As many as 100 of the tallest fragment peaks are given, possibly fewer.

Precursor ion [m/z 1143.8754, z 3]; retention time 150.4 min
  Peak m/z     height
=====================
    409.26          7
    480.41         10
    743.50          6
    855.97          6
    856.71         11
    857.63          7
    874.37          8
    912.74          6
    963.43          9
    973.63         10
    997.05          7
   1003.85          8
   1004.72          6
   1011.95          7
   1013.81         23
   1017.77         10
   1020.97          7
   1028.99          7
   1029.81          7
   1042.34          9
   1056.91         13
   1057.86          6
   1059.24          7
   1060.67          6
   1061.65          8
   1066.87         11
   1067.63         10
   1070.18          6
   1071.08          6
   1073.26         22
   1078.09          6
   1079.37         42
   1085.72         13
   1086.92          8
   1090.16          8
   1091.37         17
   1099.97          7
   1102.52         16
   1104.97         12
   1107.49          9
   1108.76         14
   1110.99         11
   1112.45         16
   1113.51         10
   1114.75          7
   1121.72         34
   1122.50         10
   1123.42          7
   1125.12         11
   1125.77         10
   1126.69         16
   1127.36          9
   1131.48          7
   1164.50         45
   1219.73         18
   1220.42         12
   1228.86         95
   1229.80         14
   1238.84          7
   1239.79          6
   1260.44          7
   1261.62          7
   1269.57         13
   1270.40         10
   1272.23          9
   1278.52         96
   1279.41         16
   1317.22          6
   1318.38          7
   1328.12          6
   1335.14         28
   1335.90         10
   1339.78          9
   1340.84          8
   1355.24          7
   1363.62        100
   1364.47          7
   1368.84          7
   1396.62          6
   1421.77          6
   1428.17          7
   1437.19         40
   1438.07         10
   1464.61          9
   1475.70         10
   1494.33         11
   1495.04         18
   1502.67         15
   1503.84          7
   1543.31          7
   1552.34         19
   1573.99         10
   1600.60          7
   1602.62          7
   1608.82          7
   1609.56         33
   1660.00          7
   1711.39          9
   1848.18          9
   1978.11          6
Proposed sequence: VLNDDFGLVEGLMTTIHAYTGDQN(deam)TQDAPHR (doubtful); else VLNDDFGLVEGLMTTIHAYTGDQ(deam)NTQDAPHR (doubtful); else VLNDDFGLVEGLMTTIHAYTGDQNTQ(deam)DAPHR (doubtful)
The fragments leave the site open.
Neutral mass: 3428.604 Da
Assignments (first sequence):
ion	m/z
y3	409.26
y4	480.41
y15++	856.71
y17++	963.43
y18++	1013.81
y19++	1079.37
y21++	1164.50
y22++	1228.86
y23++	1278.52
y24++	1335.14
y25++	1363.62
y26++	1437.19
y27++	1495.04
y27+++	997.05
y28++	1552.34
y29++	1609.56
y29+++	1073.26
y30+++	1110.99
b8	874.37
b9	973.63
b10	1102.52
b27++	1475.70
y23-H2O++	1269.57
y26-H2O++	1428.17
y28-H2O++	1543.31
b28-NH3++ or b28-H2O++	1502.67

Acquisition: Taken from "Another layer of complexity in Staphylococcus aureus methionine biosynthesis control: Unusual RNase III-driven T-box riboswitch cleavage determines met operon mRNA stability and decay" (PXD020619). In terms of species, the sample is from Staphylococcus aureus subsp. aureus str. Newman. Sample conditions: strain: Newman; material: cells; medium: chemically defined medium without methionine; treatment: methionine addition after methionine deprivation; dose: 10 mM methionine; time: 60 min after methionine addition; method: Orbitrap Elite, label-free. Protein digestion was performed with trypsin. The method of fragmentation was CID. Fragment tolerance: 0.5 m/z.